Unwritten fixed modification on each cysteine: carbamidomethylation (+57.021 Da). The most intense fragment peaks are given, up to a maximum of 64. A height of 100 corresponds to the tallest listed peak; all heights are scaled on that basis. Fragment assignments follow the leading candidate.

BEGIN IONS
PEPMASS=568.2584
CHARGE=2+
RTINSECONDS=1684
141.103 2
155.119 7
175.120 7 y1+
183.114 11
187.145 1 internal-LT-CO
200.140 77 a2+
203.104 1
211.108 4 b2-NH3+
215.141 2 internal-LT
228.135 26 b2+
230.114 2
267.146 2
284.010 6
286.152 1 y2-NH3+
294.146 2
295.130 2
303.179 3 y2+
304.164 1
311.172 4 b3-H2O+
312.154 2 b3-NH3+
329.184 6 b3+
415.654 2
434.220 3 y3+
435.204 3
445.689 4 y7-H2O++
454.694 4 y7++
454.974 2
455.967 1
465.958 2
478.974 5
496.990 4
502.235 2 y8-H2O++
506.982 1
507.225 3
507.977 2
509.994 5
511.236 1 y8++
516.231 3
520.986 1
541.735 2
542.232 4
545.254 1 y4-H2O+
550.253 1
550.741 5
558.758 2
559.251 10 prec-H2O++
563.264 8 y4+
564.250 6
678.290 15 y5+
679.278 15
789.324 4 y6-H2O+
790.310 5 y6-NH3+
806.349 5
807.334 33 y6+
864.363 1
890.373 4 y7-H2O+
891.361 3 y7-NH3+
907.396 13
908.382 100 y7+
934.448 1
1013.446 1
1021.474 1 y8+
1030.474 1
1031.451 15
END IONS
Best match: NLTQ(deam)DEMQR, probability 95%
Formula: C44H74N14O19S; Calculated mass: 1134.4975 Da; Precursor error: +4.1 ppm; Intensity explained: 70%; Bond coverage: 8 of 8; Source protein: Eukaryotic translation initiation factor 3 subunit A (EIF3A, Q14152); Location: 309-317; Taxon: Homo sapiens; Stretches of unproven order: none

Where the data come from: The sample originates from Homo sapiens. The enzyme used for digestion was trypsin. How were the ions fragmented? By HCD.